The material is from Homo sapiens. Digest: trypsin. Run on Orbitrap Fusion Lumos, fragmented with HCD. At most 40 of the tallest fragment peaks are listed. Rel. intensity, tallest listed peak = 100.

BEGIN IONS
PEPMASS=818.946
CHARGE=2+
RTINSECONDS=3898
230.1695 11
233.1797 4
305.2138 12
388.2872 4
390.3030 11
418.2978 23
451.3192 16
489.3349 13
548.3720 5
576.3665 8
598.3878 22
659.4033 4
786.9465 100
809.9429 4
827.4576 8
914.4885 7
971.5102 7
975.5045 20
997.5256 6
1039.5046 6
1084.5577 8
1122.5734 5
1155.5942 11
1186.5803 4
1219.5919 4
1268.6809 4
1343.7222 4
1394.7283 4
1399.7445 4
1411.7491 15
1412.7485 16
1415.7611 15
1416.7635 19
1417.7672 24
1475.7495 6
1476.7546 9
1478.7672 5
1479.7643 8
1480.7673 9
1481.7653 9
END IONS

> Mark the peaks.
ion	m/z
y1+ +K(+304.21)	451.3192
y2+ +F	598.3878
y4+ +ND	827.4576
y5+ +S	914.4885
y8+ +ASM(+15.99)	1219.5919
b1+ +(+304.21)-L	418.2978
b2+ +A	489.3349
b3+ +S	576.3665
b7+	1039.5046
b8+ +F	1186.5803
y6-CH4SO+	997.5256
y7-CH4SO+	1084.5577
y8-CH4SO+	1155.5942
b4-CH4SO+	659.4033
b7-CH4SO+	975.5045
b8-CH4SO+	1122.5734
a1+	390.3030
a3+	548.3720
parent-CH4SO++	786.9465
parent-H2O++	809.9429
tag ion	305.2138

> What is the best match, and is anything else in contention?
(+304.21)-LASM(+15.99)SNDFK(+304.21)
P(correct): 99%

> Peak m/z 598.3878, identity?
The peak at m/z 598.3878 comes from y2+, that is, the last 2 residues (FK), charge 1+.